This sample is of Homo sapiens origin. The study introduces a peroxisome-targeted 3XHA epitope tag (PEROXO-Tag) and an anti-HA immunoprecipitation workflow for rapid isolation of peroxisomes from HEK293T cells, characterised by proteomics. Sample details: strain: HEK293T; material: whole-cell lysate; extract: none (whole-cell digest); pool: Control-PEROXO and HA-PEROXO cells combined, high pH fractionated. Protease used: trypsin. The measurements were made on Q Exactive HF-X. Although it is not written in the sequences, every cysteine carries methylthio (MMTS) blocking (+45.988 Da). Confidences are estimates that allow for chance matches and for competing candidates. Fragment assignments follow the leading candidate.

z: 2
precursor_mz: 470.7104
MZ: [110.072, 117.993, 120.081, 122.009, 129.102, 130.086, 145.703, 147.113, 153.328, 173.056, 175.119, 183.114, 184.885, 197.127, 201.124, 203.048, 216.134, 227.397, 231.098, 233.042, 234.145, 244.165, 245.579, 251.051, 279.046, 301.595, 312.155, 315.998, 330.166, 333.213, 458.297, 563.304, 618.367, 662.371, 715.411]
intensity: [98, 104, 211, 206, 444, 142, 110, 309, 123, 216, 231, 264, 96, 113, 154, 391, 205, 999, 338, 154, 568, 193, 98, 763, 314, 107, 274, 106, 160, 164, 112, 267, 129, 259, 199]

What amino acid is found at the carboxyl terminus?
Lysine, symbol K.

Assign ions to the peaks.
147.113  y1 +K
234.145  y2 +S
333.213  y3 +V
563.304  y5 +TE
662.371  y6 +V
279.046  b2 +CE
129.102  y1-18
130.086  y1-17
216.134  y2-18
122.009  a1
251.051  a2
312.155  int. EVT-18
330.166  int. EVT

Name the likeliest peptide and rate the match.
CEVTEVSK
Confidence: near certain

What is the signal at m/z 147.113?
m/z 147.113: y1, the last residue (K), charge 1+.

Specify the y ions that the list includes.
y1, y2, y3, y5 and y6.

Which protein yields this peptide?
Activator of 90 kDa heat shock protein ATPase homolog 1 (AHSA1, O95433), residues 56 to 63.

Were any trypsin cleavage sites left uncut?
Zero missed sites.